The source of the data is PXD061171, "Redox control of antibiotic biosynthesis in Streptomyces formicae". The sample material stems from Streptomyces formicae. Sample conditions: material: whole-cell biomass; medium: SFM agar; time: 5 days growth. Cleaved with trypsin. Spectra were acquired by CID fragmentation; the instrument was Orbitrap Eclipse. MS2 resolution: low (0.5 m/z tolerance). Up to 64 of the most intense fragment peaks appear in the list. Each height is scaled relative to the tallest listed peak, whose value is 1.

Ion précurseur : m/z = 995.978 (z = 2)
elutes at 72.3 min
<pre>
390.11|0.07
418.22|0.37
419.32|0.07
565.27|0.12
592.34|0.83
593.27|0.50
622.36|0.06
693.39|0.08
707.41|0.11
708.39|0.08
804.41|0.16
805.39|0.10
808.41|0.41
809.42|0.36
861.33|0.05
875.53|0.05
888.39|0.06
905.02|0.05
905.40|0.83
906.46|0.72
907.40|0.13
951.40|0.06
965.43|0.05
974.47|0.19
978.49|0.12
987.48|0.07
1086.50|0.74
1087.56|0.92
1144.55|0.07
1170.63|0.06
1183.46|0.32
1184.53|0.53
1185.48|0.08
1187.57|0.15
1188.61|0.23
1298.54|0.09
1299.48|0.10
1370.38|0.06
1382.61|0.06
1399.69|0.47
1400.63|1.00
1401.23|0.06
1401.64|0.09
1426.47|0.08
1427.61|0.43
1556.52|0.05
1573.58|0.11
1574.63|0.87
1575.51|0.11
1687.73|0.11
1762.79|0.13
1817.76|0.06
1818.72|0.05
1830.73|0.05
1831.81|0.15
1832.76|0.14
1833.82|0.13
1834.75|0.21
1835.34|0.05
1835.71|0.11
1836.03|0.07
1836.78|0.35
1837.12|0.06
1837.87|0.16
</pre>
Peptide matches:
1. [TMTpro]-IFGADYDTPDGTC[Carbamidomethyl]VR - firm
Formula: C80[13C]7H132N20[15N]2O29S | Explained intensity: 38% | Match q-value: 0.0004 | Source protein: UDP-glucose 4-epimerase (KY5_3152, A0A291Q8P1) | Observed mass: 1989.941 Da
Labelled peaks: 592.34 y5 | 707.41 y6 | 804.41 y7 | 905.40 y8 | 1183.46 y10 | 1298.54 y11 | 1426.47 y13 | 1573.58 y14 | 418.22 b1 | 565.27 b2 | 622.36 b3 | 693.39 b4 | 808.41 b5 | 1086.50 b7 | 1187.57 b8 | 1399.69 b10 | 888.39 y8-NH3 | 1556.52 y14-NH3 | 1170.63 b8-NH3 | 1382.61 b10-NH3 | 419.32 b1 iso1 | 805.39 y7 iso1